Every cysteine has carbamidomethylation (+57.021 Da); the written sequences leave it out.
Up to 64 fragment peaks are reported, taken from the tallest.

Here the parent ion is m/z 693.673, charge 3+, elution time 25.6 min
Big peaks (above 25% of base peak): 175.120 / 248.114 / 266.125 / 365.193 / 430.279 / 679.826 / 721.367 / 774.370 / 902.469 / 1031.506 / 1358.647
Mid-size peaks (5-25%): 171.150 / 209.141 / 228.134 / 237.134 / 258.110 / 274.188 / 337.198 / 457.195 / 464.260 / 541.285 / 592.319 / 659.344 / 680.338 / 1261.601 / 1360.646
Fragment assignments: y1 175.120 | internal HV-CO 209.141 | internal VQ 228.134 | internal HV 237.134 | b3-H2O 248.114 | internal QE 258.110 | b3 266.125 | y2 274.188 | a4 337.198 | b4 365.193 | y4 430.279 | internal EPTE 457.195 | b5 464.260 | b6 592.319 | y6 659.344 | y12 2+ 679.826 | b7 721.367 | y7 774.370 | y8 902.469 | y9 1031.506 | y11 1261.601 | y12 1358.647
ID: GAHVVQEPTEEKDNDGVVR, secure
PTMs: none
Formula: C86H139N27O33
Theoretical neutral mass: 2078.0029 Da
Intensity explained: 93%
Protein match: 4-hydroxyphenylpyruvate dioxygenase (DPMN_100231, A0A9D4LGE7)
Protein's organism: Dreissena polymorpha
Precursor neutral mass: 2077.997 Da
Order not shown by the fragments: G1-H3, T9-E10, N14-D15, G16-V17

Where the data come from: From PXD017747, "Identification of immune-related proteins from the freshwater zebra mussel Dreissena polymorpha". The sample originates from Dreissena polymorpha. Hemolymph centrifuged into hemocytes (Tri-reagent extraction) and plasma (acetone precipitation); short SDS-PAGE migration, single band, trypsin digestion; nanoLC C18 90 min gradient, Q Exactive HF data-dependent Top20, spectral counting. Protease: trypsin. MS instrument: Q Exactive HF.